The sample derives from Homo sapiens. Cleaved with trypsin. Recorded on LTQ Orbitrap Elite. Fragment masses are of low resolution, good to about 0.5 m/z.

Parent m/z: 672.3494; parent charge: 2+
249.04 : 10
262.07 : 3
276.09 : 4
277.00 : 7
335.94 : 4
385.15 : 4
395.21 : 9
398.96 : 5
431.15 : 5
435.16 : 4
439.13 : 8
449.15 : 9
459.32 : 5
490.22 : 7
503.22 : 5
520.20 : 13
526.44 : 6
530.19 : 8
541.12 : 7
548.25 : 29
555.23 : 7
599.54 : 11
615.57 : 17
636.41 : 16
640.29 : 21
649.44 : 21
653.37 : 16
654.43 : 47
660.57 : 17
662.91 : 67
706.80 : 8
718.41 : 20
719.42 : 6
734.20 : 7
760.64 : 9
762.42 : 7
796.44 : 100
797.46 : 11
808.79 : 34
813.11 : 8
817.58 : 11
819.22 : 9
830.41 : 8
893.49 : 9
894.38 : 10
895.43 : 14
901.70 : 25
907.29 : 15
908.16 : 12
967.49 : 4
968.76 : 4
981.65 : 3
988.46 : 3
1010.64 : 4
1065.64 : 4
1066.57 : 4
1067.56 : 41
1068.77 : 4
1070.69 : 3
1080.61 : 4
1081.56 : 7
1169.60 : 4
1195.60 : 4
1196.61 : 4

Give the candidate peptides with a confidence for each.
LYGDVPFIEER[+6.0201]
Conf.: secure

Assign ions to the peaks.
249.04 a2, 277.00 b2, 398.96 y6++, 431.15 b4-H2O, 439.13 y3, 449.15 b4, 530.19 b5-H2O, 548.25 b5, 662.91 precursor-H2O++, 796.44 y6, 797.46 y6 13C, 895.43 y7, 1010.64 y8, 1067.56 y9

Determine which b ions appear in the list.
b2, b4 and b5.

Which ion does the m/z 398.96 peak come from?
The identity of the m/z 398.96 peak is y6++: the last 6 residues (PFIEER), charge 2+.

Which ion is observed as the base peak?
m/z 796.44 is identified as y6, representing the last 6 residues (PFIEER), charge 1+.